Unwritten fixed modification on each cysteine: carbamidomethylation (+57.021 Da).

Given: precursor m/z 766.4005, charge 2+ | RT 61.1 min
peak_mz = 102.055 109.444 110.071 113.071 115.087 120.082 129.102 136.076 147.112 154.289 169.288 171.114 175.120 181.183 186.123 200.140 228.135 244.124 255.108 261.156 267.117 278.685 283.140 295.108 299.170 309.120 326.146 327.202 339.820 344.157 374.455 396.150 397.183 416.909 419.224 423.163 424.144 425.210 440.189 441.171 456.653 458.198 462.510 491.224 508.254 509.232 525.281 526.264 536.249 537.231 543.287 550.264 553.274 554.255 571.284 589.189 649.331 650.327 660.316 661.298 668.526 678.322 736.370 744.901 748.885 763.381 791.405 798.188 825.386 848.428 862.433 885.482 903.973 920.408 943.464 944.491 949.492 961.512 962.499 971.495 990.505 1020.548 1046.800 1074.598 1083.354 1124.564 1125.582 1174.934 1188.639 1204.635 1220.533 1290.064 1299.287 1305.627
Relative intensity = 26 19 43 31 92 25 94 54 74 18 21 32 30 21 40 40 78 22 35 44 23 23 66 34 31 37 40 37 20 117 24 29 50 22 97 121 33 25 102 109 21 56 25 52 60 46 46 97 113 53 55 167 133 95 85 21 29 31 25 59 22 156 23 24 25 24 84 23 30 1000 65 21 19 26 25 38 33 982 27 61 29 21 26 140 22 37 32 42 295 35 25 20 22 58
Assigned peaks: 147.11 -> y1, 261.16 -> y2, 419.22 -> y4, 550.26 -> y5, 678.32 -> y6, 791.41 -> y7, 848.43 -> y8, 961.51 -> y9, 1074.60 -> y10, 1188.64 -> y11, 344.16 -> b3, 458.20 -> b4, 571.28 -> b5, 129.10 -> y1-H2O, 660.32 -> y6-H2O, 661.30 -> y6-NH3, 944.49 -> y9-NH3, 326.15 -> b3-H2O, 440.19 -> b4-H2O, 441.17 -> b4-NH3, 553.27 -> b5-H2O, 554.26 -> b5-NH3, 102.06 -> a1, 543.29 -> a5, 171.11 -> IG internal, 200.14 -> NI-CO internal, 228.14 -> NI internal, 299.17 -> GLQ internal
Top candidate: EGR(cit)NIIGLQMGTNK (99%)
Formula: C63H110N20O22S
Error: +2.6 ppm
Intensity explained: 64%
Protein match: Calponin-1 (CNN1, P51911)
Protein positions: 159-172
Organism: Homo sapiens
Order not shown by the fragments: E1-R3, G11-T12

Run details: Source organism: Homo sapiens. The digest was prepared with trypsin. For these spectra the fragmentation method was HCD.